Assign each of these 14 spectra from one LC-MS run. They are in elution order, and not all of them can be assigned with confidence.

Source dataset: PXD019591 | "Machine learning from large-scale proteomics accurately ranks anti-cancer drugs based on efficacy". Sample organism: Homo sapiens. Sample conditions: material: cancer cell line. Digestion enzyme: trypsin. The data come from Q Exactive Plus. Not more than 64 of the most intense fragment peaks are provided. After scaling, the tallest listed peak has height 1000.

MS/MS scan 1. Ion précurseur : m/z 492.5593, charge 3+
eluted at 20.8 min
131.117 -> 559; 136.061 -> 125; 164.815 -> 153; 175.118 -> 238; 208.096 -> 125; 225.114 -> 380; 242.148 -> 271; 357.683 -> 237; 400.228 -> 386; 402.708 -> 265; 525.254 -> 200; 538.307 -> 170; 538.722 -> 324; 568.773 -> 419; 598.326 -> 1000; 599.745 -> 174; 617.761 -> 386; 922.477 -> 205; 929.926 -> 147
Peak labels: 175.118 -> y1+ +R; 400.228 -> y3+ +PQ; 598.326 -> y5+ +PT; 617.761 -> y11++; 242.148 -> b2+ +LQ; 538.722 -> b10++; 402.708 -> y7-H3PO4++; 525.254 -> y10-H3PO4++; 568.773 -> y11-H3PO4++
What it could be:
1. LQSASSHS[Phospho]PTPQR (fairly high)
Formula: C57H95N20O24P
Matched intensity: 61%
Bond coverage: 4 of 12

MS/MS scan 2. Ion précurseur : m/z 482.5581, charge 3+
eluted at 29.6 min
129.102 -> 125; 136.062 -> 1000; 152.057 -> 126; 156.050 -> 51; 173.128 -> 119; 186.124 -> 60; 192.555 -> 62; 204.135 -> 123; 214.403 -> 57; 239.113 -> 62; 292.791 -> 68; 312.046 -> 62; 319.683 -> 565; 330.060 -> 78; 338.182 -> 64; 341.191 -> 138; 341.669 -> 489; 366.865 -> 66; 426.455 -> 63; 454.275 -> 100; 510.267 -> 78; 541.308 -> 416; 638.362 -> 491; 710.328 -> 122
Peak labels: 204.135 -> y2+ +GK; 341.191 -> y3+ +H; 454.275 -> y4+ +L; 541.308 -> y5+ +S; 638.362 -> y6+ +P; 319.683 -> y6++; 129.102 -> y1-H2O+; 186.124 -> y2-H2O+; 710.328 -> b7-H3PO4+; 239.113 -> internal TH; 338.182 -> internal HTV
What it could be:
1. MTHTVS[Phospho]APSLHGK (low)
2. MTHT[Phospho]VSAPSLHGK (very low)
3. MT[Phospho]HTVSAPSLHGK (very low)

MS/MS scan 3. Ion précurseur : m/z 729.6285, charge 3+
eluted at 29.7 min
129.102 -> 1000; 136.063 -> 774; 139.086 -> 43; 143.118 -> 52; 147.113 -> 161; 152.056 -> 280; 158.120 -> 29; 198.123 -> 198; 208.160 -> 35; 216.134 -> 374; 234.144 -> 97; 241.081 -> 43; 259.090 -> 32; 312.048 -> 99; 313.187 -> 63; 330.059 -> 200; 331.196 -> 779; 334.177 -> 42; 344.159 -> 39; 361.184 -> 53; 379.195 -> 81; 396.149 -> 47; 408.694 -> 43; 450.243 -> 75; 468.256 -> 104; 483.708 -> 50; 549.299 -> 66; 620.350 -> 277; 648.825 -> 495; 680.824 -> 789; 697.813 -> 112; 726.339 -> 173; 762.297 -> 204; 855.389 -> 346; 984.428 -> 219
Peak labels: 147.113 -> y1+ +K; 234.144 -> y2+ +S; 331.196 -> y3+ +P; 468.256 -> y4+ +H; 726.339 -> y6+ +EE; 855.389 -> y7+ +E; 984.428 -> y8+ +E; 216.134 -> b2+ +SK; 379.195 -> b3+ +Y; 549.299 -> b5+ +GL; 129.102 -> y1-H2O+; 313.187 -> y3-H2O+; 450.243 -> y4-H2O+; 483.708 -> y8-H2O++; 198.123 -> b2-H2O+; 361.184 -> b3-H2O+; 334.177 -> internal YGL; 396.149 -> internal EEH
What it could be:
1. SKYGLQDS[Phospho]DEEEEEHPSK (high)
Formula: C87H132N23O41P
Matched intensity: 53%
Bond coverage: 10 of 17

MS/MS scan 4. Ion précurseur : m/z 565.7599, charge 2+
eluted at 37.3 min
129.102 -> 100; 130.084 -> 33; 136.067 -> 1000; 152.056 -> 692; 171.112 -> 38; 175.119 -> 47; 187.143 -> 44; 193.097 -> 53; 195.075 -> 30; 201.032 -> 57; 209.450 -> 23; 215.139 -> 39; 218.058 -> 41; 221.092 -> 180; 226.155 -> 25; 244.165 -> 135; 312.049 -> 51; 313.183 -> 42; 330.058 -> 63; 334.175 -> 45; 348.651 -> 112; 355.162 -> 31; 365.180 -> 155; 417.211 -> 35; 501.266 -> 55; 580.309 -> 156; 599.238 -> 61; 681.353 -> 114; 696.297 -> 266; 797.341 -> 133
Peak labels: 244.165 -> y2+ +PK; 599.238 -> y5+ +TSS[Phospho]; 696.297 -> y6+ +P; 348.651 -> y6++; 797.341 -> y7+ +T; 221.092 -> b2+ +YG; 334.175 -> b3+ +I; 129.102 -> y1-H2O+; 130.084 -> y1-NH3+; 226.155 -> y2-H2O+; 313.183 -> y3-H3PO4+; 501.266 -> y5-H3PO4+; 417.211 -> b4-H2O+; 193.097 -> a2+
What it could be:
1. YGITPTSS[Phospho]PK (fairly high)
Formula: C47H76N11O19P
Matched intensity: 33%
Bond coverage: 5 of 9

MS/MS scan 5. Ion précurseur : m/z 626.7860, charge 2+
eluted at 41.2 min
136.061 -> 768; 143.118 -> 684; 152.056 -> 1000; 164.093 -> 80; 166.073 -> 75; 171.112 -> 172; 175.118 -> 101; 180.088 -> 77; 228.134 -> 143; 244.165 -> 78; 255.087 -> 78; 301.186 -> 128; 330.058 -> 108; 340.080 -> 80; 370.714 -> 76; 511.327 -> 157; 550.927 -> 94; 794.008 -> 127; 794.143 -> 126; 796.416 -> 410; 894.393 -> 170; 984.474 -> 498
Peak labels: 244.165 -> y2+ +PK; 301.186 -> y3+ +G; 511.327 -> y5+ +PI; 894.393 -> y8+ +SES[Phospho]; 171.112 -> b2+ +AV; 228.134 -> b3+ +G; 796.416 -> y8-H3PO4+; 984.474 -> y10-H3PO4+; 143.118 -> a2+
What it could be:
1. AVGMSES[Phospho]PIGPK (fairly high)
2. AVGMS[Phospho]ESPIGPK (very low)
Formula: C50H86N13O20PS
Matched intensity: 47%
Bond coverage: 6 of 11

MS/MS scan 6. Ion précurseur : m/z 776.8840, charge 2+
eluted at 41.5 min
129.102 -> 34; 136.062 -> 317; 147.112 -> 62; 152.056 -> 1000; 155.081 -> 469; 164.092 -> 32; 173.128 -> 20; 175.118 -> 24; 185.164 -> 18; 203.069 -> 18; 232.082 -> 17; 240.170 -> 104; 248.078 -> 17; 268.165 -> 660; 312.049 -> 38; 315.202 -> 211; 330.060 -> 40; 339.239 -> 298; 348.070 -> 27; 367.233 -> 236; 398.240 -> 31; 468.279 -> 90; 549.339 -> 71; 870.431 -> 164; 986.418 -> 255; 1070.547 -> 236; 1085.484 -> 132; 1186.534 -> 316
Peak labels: 147.112 -> y1+ +K; 315.202 -> y3+ +PA; 986.418 -> y9+; 1085.484 -> y10+ +V; 1186.534 -> y11+ +T; 155.081 -> b2+ +PG; 268.165 -> b3+ +L; 367.233 -> b4+ +V; 468.279 -> b5+ +T; 129.102 -> y1-H2O+; 398.240 -> y4-H3PO4+; 549.339 -> b6-H2O+; 240.170 -> a3+; 339.239 -> a4+
What it could be:
1. PGLVTVTSSQST[Phospho]PAK (medium)
2. PGLVTVTSSQS[Phospho]TPAK (very low)
3. PGLVTVTSS[Phospho]QSTPAK (very low)
4. PGLVTVTS[Phospho]SQSTPAK (very low)

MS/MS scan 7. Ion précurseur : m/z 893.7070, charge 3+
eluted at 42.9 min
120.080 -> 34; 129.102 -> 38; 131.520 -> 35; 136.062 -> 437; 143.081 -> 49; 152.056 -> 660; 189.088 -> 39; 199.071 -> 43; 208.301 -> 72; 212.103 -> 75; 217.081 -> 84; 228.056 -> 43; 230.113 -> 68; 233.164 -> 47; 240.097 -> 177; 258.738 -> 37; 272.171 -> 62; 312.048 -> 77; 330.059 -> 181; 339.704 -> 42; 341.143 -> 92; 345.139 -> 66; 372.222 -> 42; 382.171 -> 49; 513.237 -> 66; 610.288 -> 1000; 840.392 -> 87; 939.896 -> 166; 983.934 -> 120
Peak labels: 513.237 -> y4+; 610.288 -> y5+ +P; 939.896 -> y17++; 143.081 -> b2+ +AA; 230.113 -> b3+ +S; 840.392 -> y16-H3PO4++; 983.934 -> y19-H3PO4++; 212.103 -> b3-H2O+; 341.143 -> b4-H2O+; 189.088 -> internal TS; 199.071 -> internal SE-H2O; 217.081 -> internal SE; 345.139 -> internal SEQ; 120.080 -> Imm-F
What it could be:
1. AASEQQADTSGGDS[Phospho]PKDESKPPFSY (low)
2. AASEQQADTS[Phospho]GGDSPKDESKPPFSY (very low)
3. AASEQQADTSGGDSPKDES[Phospho]KPPFSY (very low)

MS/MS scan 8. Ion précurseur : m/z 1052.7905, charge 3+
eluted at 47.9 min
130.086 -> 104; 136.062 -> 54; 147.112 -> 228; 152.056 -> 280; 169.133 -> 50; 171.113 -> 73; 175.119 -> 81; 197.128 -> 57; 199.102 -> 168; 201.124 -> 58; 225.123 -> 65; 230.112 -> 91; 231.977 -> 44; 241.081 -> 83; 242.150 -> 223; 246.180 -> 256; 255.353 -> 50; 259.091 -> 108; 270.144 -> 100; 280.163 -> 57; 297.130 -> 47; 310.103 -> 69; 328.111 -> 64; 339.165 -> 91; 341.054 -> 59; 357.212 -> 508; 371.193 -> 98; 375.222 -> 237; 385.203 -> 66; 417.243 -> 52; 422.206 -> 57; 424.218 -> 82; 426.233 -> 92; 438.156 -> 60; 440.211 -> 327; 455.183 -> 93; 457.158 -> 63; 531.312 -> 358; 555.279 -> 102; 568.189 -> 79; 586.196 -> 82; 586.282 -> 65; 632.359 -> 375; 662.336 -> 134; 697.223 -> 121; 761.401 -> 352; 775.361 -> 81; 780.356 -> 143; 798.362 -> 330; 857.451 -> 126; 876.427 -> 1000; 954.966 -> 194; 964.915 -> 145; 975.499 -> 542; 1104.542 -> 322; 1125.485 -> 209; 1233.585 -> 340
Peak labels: 147.112 -> y1+ +K; 246.180 -> y2+ +V; 375.222 -> y3+ +E; 531.312 -> y5+ +GV; 632.359 -> y6+ +T; 761.401 -> y7+ +E; 876.427 -> y8+ +D; 975.499 -> y9+ +V; 1104.542 -> y10+ +E; 1233.585 -> y11+ +E; 242.150 -> b2+ +IQ; 371.193 -> b3+ +E; 586.282 -> b5+ +NT; 130.086 -> y1-NH3+; 357.212 -> y3-H2O+; 225.123 -> b2-NH3+; 798.362 -> b7-NH3+; 201.124 -> internal TV; 230.112 -> internal TQ; 241.081 -> internal EE-H2O; 259.091 -> internal EE; 426.233 -> internal PTVQ; 555.279 -> internal PTVQE
What it could be:
1. IQENTQTPTVQEES[Phospho]EEEEVDETGVEVK (low)
2. IQENTQT[Phospho]PTVQEESEEEEVDETGVEVK (very low)
3. IQENTQTPT[Phospho]VQEESEEEEVDETGVEVK (very low)

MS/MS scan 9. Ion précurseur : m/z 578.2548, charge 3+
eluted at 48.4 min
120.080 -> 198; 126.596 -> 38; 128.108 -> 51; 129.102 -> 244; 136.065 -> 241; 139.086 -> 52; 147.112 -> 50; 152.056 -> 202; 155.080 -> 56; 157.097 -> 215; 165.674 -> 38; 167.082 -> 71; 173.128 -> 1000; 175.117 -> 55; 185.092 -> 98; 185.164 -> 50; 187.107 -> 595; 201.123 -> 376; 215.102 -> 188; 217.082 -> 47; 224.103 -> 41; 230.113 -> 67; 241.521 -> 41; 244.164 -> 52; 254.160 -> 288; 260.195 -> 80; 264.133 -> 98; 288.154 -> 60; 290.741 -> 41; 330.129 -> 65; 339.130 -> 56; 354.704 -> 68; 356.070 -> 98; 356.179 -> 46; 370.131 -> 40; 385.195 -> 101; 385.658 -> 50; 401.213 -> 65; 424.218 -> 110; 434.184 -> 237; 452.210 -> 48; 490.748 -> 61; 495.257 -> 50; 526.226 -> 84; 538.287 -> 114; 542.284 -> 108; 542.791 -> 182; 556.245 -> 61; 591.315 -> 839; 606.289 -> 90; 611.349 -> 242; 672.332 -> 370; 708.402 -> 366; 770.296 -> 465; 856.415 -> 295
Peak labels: 175.117 -> y1+ +R; 401.213 -> y3+ +PE; 611.349 -> y5+ +PL; 708.402 -> y6+ +P; 354.704 -> y6++; 215.102 -> b2+ +DV; 330.129 -> b3+ +D; 495.257 -> y9-H3PO4++; 187.107 -> a2+
What it could be:
1. DVDVSEDS[Phospho]PPPLPER at M+1 (medium)
2. DVDVS[Phospho]EDSPPPLPER at M+1 (very low)

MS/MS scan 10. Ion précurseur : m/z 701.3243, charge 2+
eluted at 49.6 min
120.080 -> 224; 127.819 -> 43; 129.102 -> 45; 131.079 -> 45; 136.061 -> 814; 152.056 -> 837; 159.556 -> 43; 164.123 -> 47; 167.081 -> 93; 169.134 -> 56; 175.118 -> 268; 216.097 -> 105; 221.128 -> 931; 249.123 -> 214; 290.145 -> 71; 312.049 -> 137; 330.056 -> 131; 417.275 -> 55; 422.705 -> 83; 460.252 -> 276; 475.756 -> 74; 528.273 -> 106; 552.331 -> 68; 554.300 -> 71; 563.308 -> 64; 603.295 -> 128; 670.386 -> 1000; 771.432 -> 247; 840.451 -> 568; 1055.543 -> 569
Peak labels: 175.118 -> y1+ +R; 290.145 -> y2+ +D; 460.252 -> y4+ +GL; 670.386 -> y6+ +PI; 771.432 -> y7+ +T; 249.123 -> b2+ +TF; 840.451 -> y8-H3PO4+; 1055.543 -> y10-H3PO4+; 528.273 -> y10-H3PO4++; 221.128 -> a2+; 216.097 -> internal SQ; 120.080 -> Imm-F
What it could be:
1. TFSQS[Phospho]TPIGLDR (fairly high)
2. TFSQST[Phospho]PIGLDR (very low)
Formula: C57H93N16O23P
Matched intensity: 62%
Bond coverage: 6 of 11

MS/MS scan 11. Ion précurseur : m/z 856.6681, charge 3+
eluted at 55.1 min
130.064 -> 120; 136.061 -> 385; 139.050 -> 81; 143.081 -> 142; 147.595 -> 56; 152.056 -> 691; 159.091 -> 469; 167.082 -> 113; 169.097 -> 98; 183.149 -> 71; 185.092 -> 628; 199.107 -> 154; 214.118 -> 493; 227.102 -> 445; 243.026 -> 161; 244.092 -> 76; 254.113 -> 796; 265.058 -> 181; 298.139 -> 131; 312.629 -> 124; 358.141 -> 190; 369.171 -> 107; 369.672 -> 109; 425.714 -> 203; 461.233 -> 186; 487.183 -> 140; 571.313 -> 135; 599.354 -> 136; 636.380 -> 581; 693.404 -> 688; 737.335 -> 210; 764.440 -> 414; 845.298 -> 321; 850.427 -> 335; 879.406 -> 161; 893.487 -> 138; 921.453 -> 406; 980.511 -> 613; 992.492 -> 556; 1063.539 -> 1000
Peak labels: 143.081 -> b2+ +AA; 879.406 -> b8+; 992.492 -> b9+ +L; 1063.539 -> b10+ +A; 185.092 -> y2-H3PO4+; 265.058 -> y2-H2O+; 298.139 -> internal APE; 358.141 -> internal PEM; 487.183 -> internal PEME; 737.335 -> internal PQC[Carbamidomethyl]HTL
What it could be:
1. AAPQC[Carbamidomethyl]HTLLAPEMEDNEMSC[Carbamidomethyl]S[Phospho]P (low)

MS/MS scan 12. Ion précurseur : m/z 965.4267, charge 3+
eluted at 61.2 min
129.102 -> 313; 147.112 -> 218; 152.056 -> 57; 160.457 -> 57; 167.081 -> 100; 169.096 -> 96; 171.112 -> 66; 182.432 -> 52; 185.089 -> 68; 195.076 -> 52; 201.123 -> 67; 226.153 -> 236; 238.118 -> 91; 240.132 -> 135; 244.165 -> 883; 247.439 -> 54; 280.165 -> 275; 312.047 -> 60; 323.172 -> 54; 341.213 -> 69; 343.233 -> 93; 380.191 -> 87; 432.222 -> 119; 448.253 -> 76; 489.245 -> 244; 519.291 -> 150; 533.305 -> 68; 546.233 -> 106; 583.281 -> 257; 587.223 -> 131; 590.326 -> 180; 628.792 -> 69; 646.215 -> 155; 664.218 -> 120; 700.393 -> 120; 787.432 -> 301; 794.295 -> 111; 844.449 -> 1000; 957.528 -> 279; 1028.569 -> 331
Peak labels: 147.112 -> y1+ +K; 244.165 -> y2+ +P; 343.233 -> y3+ +V; 700.393 -> y8+; 787.432 -> y9+ +S; 844.449 -> y10+ +G; 957.528 -> y11+ +L; 1028.569 -> y12+ +A; 129.102 -> y1-H2O+; 226.153 -> y2-H2O+; 169.096 -> internal PA; 171.112 -> internal LG; 201.123 -> internal LS; 240.132 -> internal PAA; 323.172 -> internal PPQ; 533.305 -> internal PPQPL
What it could be:
1. T[Phospho]EN[Deamidated]GT[Phospho]C[Carbamidomethyl]PSPPQPLSPAAALGSGSAAAVPK (low)
2. TENGTC[Carbamidomethyl]PS[Phospho]PPQPLS[Phospho]PAAALGSGSAAAVPK at M+1 (very low)

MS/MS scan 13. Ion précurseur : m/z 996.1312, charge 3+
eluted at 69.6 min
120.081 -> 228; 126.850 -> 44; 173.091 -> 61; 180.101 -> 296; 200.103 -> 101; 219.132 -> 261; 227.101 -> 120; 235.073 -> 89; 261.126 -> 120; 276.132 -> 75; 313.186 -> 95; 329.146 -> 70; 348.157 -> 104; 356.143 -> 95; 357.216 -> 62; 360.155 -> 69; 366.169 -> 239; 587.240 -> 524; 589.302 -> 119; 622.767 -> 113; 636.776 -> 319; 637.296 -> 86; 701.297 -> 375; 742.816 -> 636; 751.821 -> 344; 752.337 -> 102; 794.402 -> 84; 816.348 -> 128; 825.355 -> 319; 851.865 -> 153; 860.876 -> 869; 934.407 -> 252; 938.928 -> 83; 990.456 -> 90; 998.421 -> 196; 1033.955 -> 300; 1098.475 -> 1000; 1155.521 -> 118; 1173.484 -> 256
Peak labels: 219.132 -> y2+ +SL; 366.169 -> y3+ +M[Oxidation]; 227.101 -> b2+ +PE; 356.143 -> b3+ +E; 1173.484 -> b10+; 587.240 -> b10++; 636.776 -> b11++ +V; 701.297 -> b12++ +E; 751.821 -> b13++ +T; 825.355 -> b14++ +F; 860.876 -> b15++ +A; 934.407 -> b16++ +F; 998.421 -> b17++ +Q; 1033.955 -> b18++ +A; 1098.475 -> b19++ +E; 348.157 -> y3-H2O+; 589.302 -> y5-H2O+; 742.816 -> b13-H2O++; 816.348 -> b14-H2O++; 851.865 -> b15-H2O++; 990.456 -> prec-NH3+++; 200.103 -> internal QA; 235.073 -> internal M[Oxidation]S; 261.126 -> internal LM[Oxidation]; 276.132 -> internal FQ; 313.186 -> internal IAQ; 329.146 -> internal QAE; 120.081 -> Imm-F
What it could be:
1. PEEVHHGEEEVETFAFQAEIAQLM[Oxidation]SL (high)
Formula: C131H196N32O46S
Matched intensity: 87%
Bond coverage: 14 of 25

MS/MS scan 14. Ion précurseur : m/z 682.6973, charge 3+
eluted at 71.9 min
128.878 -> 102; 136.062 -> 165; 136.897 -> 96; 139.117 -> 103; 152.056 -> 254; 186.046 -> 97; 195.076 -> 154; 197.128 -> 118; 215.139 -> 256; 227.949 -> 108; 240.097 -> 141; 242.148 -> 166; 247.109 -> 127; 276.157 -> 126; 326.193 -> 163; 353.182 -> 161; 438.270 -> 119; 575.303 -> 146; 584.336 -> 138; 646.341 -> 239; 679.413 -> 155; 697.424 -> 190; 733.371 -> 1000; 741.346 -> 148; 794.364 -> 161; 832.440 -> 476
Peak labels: 276.157 -> y2+ +EK; 575.303 -> y5+ +LDA; 646.341 -> y6+ +A; 733.371 -> y7+ +S; 832.440 -> y8+ +V; 215.139 -> b2+ +LT; 584.336 -> b5+ +IQQ; 697.424 -> b6+ +L; 197.128 -> b2-H2O+; 438.270 -> b4-H2O+; 679.413 -> b6-H2O+; 242.148 -> internal IQ; 247.109 -> internal M[Oxidation]V
What it could be:
1. LTIQQLLEQM[Oxidation]VSALDAEK (fairly high)
Formula: C88H152N22O31S
Matched intensity: 64%
Bond coverage: 8 of 17